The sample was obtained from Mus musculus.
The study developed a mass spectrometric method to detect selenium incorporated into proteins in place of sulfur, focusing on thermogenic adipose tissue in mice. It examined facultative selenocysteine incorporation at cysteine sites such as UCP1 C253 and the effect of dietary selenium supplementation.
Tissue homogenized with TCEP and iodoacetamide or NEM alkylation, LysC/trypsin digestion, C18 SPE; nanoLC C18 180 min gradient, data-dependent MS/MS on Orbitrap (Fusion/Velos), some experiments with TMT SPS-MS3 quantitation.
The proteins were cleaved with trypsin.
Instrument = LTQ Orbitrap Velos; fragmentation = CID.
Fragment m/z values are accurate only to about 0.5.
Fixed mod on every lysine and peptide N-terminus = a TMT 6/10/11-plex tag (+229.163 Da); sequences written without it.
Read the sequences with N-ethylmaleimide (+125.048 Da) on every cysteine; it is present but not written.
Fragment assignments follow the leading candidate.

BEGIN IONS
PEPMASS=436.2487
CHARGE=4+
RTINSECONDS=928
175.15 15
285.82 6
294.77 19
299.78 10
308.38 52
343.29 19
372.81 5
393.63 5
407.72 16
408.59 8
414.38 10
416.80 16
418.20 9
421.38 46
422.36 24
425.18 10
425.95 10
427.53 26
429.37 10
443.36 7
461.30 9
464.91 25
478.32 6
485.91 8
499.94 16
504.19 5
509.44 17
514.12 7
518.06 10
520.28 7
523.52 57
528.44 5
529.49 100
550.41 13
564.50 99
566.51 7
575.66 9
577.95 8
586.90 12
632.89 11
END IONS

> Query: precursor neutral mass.
1740.966 Da, calculated as (m/z − 1.00728) × 4.

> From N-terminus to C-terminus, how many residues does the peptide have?
Length: 12 residues.

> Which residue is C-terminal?
R = arginine.

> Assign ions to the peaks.
175.15 = y1, 478.32 = y3, 308.38 = y4 2+, 372.81 = y5 2+, 429.37 = y6 2+, 464.91 = y7 2+, 529.49 = y8 2+, 586.90 = y9 2+, 414.38 = b2, 285.82 = b3 2+, 343.29 = b4 2+, 407.72 = b5 2+, 443.36 = b6 2+, 499.94 = b7 2+, 564.50 = b8 2+, 632.89 = b9 2+, 523.52 = b11 3+, 461.30 = y3-NH3, 520.28 = y8-H2O 2+, 577.95 = y9-H2O 2+

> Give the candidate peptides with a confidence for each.
AIRDEAIEHFRR, confident

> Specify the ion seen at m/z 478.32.
Identity of m/z 478.32: y3 - the last 3 residues (FRR), charge 1+.

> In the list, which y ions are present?
y1, y3, y4, y5, y6, y7, y8 and y9.